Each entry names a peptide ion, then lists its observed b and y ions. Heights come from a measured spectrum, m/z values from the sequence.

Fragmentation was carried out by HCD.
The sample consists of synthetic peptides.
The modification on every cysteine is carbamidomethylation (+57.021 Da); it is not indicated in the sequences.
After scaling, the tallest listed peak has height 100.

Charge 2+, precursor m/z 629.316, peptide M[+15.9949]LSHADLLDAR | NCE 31
175.119 | 9% = y1 / 246.156 | 100% = y2 / 261.127 | 12% = b2 / 348.159 | 6% = b3 / 361.183 | 3% = y3 / 455.741 | 21% = y8(2+) / 474.267 | 3% = y4 / 485.218 | 6% = b4 /
499.257 | 27% = y9(2+) / 555.799 | 5% = y10(2+) / 556.255 | 2% = b5 / 587.351 | 17% = y5 / 671.282 | 6% = b6 / 702.378 | 19% = y6 / 773.415 | 39% = y7 / 784.366 | 6% = b7 /
910.474 | 23% = y8 / 997.506 | 29% = y9 / 1012.477 | 22% = b9

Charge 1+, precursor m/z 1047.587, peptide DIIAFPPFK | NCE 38
147.113 | 11% = y1 / 229.118 | 56% = b2 / 294.181 | 19% = y2 / 342.202 | 59% = b3 / 391.234 | 59% = y3 / 413.239 | 19% = b4 / 488.287 | 100% = y4 / 635.355 | 3% = y5 /
706.392 | 1% = y6

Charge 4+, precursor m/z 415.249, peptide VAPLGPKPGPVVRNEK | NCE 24
147.113 | 1% = y1 / 171.113 | 8% = b2 / 268.166 | 1% = b3 / 332.526 | 2% = y9(3+) / 372.722 | 20% = y6(2+) / 407.575 | 1% = y11(3+) / 421.248 | 1% = y7(2+) / 426.582 | 4% = y12(3+) /
449.759 | 1% = y8(2+) / 464.277 | 5% = y13(3+) / 496.628 | 100% = y14(3+) / 498.285 | 4% = y9(2+) / 520.307 | 34% = y15(3+) / 546.299 | 1% = y4 / 562.333 | 1% = y10(2+) / 610.859 | 1% = y11(2+) /
639.370 | 12% = y12(2+) / 645.368 | 1% = y5 / 695.912 | 7% = y13(2+) / 744.436 | 1% = y6 / 744.438 | 1% = y14(2+) / 841.489 | 1% = y7 / 898.510 | 1% = y8 / 995.563 | 1% = y9

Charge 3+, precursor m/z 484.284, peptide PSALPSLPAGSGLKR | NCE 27
175.119 | 4% = y1 / 185.092 | 13% = b2 / 256.129 | 21% = b3 / 309.190 | 3% = y6(2+) / 369.213 | 25% = b4 / 393.235 | 100% = y8(2+) / 449.777 | 6% = y9(2+) / 473.319 | 3% = y4 /
493.293 | 2% = y10(2+) / 541.819 | 74% = y11(2+) / 553.298 | 22% = b6 / 560.352 | 5% = y5 / 598.362 | 6% = y12(2+) / 617.373 | 19% = y6 / 633.880 | 7% = y13(2+) / 666.382 | 18% = b7 /
677.396 | 14% = y14(2+) / 688.410 | 15% = y7 / 785.463 | 54% = y8 / 898.547 | 2% = y9 / 985.579 | 2% = y10 / 1082.632 | 2% = y11

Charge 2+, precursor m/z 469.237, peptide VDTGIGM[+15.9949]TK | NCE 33
147.113 | 9% = y1 / 215.103 | 80% = b2 / 248.160 | 25% = y2 / 283.154 | 3% = y5(2+) / 311.665 | 1% = y6(2+) / 316.150 | 6% = b3 / 362.189 | 5% = y7(2+) / 373.172 | 5% = b4 /
395.196 | 12% = y3 / 452.217 | 100% = y4 / 486.256 | 1% = b5 / 565.301 | 31% = y5 / 622.323 | 65% = y6 / 723.371 | 73% = y7 / 838.398 | 54% = y8

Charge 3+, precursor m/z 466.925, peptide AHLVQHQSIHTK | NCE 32
147.113 | 31% = y1 / 209.103 | 100% = b2 / 248.160 | 25% = y2 / 322.187 | 31% = b3 / 343.690 | 4% = b6(2+) / 385.219 | 16% = y3 / 407.720 | 6% = b7(2+) / 421.256 | 7% = b4 /
425.730 | 12% = y7(2+) / 451.236 | 5% = b8(2+) / 507.778 | 4% = b9(2+) / 539.294 | 12% = y9(2+) / 549.314 | 13% = b5 / 576.307 | 4% = b10(2+) / 585.336 | 20% = y5 / 595.836 | 36% = y10(2+) /
686.373 | 7% = b6 / 713.394 | 11% = y6 / 850.453 | 11% = y7

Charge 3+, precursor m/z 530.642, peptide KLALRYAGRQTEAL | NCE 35
132.102 | 14% = y1 / 203.139 | 6% = y2 / 242.186 | 2% = b2 / 291.708 | 1% = b5(2+) / 313.223 | 1% = b3 / 332.182 | 1% = y3 / 408.758 | 1% = b7(2+) / 426.307 | 1% = b4 /
433.229 | 1% = y4 / 515.319 | 1% = b9(2+) / 561.288 | 1% = y5 / 579.349 | 1% = b10(2+) / 582.810 | 2% = y10(2+) / 629.873 | 1% = b11(2+) / 639.352 | 6% = y11(2+) / 674.870 | 87% = y12(2+) /
694.394 | 14% = b12(2+) / 717.389 | 1% = y6 / 729.912 | 7% = b13(2+) / 731.412 | 100% = y13(2+) / 774.410 | 1% = y7 / 845.448 | 1% = y8 / 1008.511 | 2% = y9

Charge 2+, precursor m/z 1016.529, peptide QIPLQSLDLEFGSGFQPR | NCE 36
175.119 | 15% = y1 / 242.150 | 44% = b2 / 272.172 | 47% = y2 / 339.203 | 96% = b3 / 400.230 | 10% = y3 / 547.299 | 5% = y4 / 604.320 | 21% = y5 / 691.352 | 15% = y6 /
748.374 | 61% = y7 / 895.442 | 100% = y8 / 1024.485 | 68% = y9 / 1137.569 | 96% = y10 / 1252.596 | 82% = y11 / 1365.680 | 39% = y12 / 1452.712 | 69% = y13 / 1580.770 | 23% = y14 /
1693.854 | 5% = y15 / 1790.907 | 36% = y16

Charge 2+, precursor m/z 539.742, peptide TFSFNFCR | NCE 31
175.119 | 4% = y1 / 249.123 | 15% = b2 / 335.150 | 4% = y2 / 336.155 | 4% = b3 / 372.168 | 1% = y5(2+) / 482.218 | 8% = y3 / 483.224 | 1% = b4 / 489.219 | 1% = y7(2+) /
596.261 | 18% = y4 / 597.267 | 3% = b5 / 743.329 | 20% = y5 / 744.335 | 4% = b6 / 830.361 | 100% = y6 / 977.430 | 4% = y7

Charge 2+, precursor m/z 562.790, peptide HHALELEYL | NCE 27
132.102 | 16% = y1 / 275.125 | 11% = b2 / 294.648 | 3% = b5(2+) / 295.165 | 44% = y2 / 346.162 | 4% = b3 / 351.190 | 10% = b6(2+) / 415.711 | 20% = b7(2+) / 459.246 | 6% = b4 /
497.243 | 3% = b8(2+) / 588.289 | 24% = b5 / 701.373 | 27% = b6 / 830.416 | 100% = b7 / 993.479 | 17% = b8

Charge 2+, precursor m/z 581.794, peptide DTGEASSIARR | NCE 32
175.119 | 11% = y1 / 217.082 | 4% = b2 / 274.103 | 2% = b3 / 301.690 | 2% = y5(2+) / 331.220 | 1% = y2 / 345.206 | 1% = y6(2+) / 380.725 | 13% = y7(2+) / 402.257 | 2% = y3 /
403.146 | 4% = b4 / 445.246 | 2% = y8(2+) / 473.757 | 6% = y9(2+) / 474.183 | 2% = b5 / 524.281 | 100% = y10(2+) / 602.373 | 2% = y5 / 689.405 | 3% = y6 / 760.442 | 3% = y7 /
889.485 | 1% = y8 / 946.506 | 1% = y9 / 988.469 | 5% = b10

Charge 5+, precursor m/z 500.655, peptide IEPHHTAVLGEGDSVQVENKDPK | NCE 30
147.113 | 8% = y1 / 243.134 | 17% = b2 / 244.166 | 100% = y2 / 352.526 | 1% = b10(3+) / 358.180 | 5% = b6(2+) / 359.193 | 1% = y3 / 393.698 | 12% = b7(2+) / 414.547 | 1% = b12(3+) /
415.224 | 1% = y7(2+) / 443.233 | 19% = b8(2+) / 477.246 | 1% = b4 / 479.254 | 5% = y8(2+) / 487.287 | 1% = y4 / 499.775 | 5% = b9(2+) / 528.285 | 11% = b10(2+) / 528.788 | 10% = y9(2+) /
572.304 | 8% = y10(2+) / 592.807 | 4% = b11(2+) / 614.305 | 2% = b5 / 621.317 | 2% = b12(2+) / 629.322 | 1% = y18(3+) / 629.817 | 4% = y11(2+) / 658.328 | 10% = y12(2+) / 678.831 | 3% = b13(2+) /
715.352 | 4% = b6 / 722.347 | 2% = b14(2+) / 722.849 | 2% = y13(2+) / 730.373 | 4% = y6 / 751.360 | 3% = y14(2+) / 786.389 | 6% = b7 / 829.441 | 4% = y7 / 885.444 | 9% = b17(2+) /
885.458 | 9% = b8 / 943.479 | 1% = y18(2+) / 957.500 | 3% = y8 / 998.542 | 3% = b9

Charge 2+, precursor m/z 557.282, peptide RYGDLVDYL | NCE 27
132.102 | 15% = y1 / 295.165 | 17% = y2 / 352.690 | 3% = b6(2+) / 410.192 | 3% = y3 / 410.203 | 3% = b7(2+) / 492.220 | 8% = b4 / 605.304 | 23% = b5 / 704.373 | 24% = b6 /
819.400 | 100% = b7 / 982.463 | 26% = b8